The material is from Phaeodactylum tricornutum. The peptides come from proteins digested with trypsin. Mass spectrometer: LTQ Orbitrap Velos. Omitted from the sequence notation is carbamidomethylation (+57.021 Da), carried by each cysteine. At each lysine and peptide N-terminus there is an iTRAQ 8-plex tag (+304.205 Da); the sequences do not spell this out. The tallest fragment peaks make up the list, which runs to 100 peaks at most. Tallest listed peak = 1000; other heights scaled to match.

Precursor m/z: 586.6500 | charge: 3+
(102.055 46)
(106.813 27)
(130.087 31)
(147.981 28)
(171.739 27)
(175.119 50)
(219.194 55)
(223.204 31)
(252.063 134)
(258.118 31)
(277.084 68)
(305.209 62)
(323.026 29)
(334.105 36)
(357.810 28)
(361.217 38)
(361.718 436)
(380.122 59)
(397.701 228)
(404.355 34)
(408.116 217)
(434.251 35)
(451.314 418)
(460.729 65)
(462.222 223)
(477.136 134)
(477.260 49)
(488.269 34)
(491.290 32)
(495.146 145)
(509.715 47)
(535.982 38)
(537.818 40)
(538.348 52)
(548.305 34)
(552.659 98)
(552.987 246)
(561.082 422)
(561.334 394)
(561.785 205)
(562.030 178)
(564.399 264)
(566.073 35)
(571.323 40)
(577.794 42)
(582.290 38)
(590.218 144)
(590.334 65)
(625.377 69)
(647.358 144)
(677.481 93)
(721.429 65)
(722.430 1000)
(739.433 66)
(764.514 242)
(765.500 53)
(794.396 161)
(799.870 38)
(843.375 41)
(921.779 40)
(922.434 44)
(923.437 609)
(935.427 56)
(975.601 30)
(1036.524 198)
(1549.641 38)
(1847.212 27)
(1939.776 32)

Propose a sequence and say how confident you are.
GDLGM(+15.99)EIPSSK (highly likely, 90%)

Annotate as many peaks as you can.
imm E	102.055
tag ion	305.209
internal GM(+15.99)E	334.105
y(4)(2+)	361.718
y(1)	451.314
b(2)	477.260
y(2)	538.348
y(3)	625.377
b(4)	647.358
y(4)	722.430
b(5)	794.396
b(6)	923.437
b(7)	1036.524

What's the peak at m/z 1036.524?
At m/z 1036.524: b(7), corresponding to the first 7 residues (GDLGMEI), charge 1+.